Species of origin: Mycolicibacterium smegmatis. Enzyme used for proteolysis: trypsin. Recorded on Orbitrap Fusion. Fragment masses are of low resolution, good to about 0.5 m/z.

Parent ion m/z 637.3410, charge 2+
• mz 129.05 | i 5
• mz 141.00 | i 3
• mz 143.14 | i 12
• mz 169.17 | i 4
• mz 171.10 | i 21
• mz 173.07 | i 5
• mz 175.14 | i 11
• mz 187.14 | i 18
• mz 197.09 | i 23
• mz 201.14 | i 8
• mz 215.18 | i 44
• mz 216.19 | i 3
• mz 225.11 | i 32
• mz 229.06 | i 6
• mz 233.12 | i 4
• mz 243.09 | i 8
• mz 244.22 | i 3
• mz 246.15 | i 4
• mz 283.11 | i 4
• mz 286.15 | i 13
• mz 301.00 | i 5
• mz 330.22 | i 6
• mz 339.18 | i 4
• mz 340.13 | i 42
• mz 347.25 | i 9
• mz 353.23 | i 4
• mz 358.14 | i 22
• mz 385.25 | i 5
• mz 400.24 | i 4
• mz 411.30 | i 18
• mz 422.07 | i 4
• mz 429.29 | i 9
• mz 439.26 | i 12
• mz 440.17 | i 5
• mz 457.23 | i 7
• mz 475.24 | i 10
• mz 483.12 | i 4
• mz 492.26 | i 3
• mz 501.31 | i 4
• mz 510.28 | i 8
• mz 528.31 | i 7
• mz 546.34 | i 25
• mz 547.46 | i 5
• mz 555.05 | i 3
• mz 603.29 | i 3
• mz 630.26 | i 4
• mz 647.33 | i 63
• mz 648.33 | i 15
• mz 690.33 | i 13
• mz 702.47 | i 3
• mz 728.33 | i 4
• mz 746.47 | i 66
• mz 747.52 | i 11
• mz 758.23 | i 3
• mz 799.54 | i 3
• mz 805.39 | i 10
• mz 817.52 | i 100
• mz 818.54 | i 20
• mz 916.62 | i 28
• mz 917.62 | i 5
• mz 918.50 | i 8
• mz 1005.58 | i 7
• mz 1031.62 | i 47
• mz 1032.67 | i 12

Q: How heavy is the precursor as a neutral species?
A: Subtract 1.00728 from the m/z and multiply the result by 2: 1272.667 Da.

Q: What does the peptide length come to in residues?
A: Residue count: 12.

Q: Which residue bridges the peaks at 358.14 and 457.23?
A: They sit 99.09 apart, and that matches valine (V) (residue mass 99.07).

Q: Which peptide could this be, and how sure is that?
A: ELDVAVTAQTAR
Match confidence: 99%

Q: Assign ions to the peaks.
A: 175.14 is y1, 246.15 is y2, 347.25 is y3, 475.24 is y4, 546.34 is y5, 647.33 is y6, 746.47 is y7, 817.52 is y8, 916.62 is y9, 1031.62 is y10, 243.09 is b2, 358.14 is b3, 457.23 is b4, 728.33 is b7, 630.26 is y6-NH3, 225.11 is b2-H2O, 340.13 is b3-H2O, 439.26 is b4-H2O, 510.28 is b5-H2O, 215.18 is a2, 429.29 is a4, 440.17 is b4-H2O M+1, 547.46 is y5 M+1, 648.33 is y6 M+1, 747.52 is y7 M+1, 818.54 is y8 M+1, 917.62 is y9 M+1, 1032.67 is y10 M+1

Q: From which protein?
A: Ribose-phosphate pyrophosphokinase (prs, I7FK71), residues 30 to 41.